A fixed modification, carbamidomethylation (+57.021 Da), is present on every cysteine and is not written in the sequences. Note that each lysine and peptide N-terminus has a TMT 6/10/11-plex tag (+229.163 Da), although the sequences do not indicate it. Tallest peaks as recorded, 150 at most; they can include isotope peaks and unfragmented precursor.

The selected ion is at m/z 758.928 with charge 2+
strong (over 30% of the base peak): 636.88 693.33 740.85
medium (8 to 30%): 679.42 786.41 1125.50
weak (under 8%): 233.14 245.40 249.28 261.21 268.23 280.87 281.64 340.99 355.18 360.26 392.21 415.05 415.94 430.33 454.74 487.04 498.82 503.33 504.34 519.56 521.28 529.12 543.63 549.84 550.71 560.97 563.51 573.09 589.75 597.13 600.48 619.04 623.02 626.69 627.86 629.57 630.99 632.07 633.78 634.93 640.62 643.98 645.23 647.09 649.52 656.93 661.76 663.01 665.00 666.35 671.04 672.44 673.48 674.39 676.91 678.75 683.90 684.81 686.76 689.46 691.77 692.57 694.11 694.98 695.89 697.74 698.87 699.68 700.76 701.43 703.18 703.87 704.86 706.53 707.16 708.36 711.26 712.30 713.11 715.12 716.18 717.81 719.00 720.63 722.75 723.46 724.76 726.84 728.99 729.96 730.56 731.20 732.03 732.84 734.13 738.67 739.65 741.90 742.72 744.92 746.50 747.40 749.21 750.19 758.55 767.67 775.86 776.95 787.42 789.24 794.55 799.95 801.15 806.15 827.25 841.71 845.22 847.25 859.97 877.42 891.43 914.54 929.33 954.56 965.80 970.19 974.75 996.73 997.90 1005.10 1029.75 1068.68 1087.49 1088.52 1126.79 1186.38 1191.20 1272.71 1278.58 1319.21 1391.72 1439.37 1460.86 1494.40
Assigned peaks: no ion series assigned
Rank 1: no peptide assigned
Neutral mass: 1515.841 Da

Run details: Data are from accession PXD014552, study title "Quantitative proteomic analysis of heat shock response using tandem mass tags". The sample originates from Saccharomyces cerevisiae. Sample conditions: run type: fraction series; method: TMT 2-plex, multinotch SPS-MS3, Orbitrap Fusion; fraction: super-fraction 8. Low-resolution MS/MS; allow 0.5 m/z on fragment masses.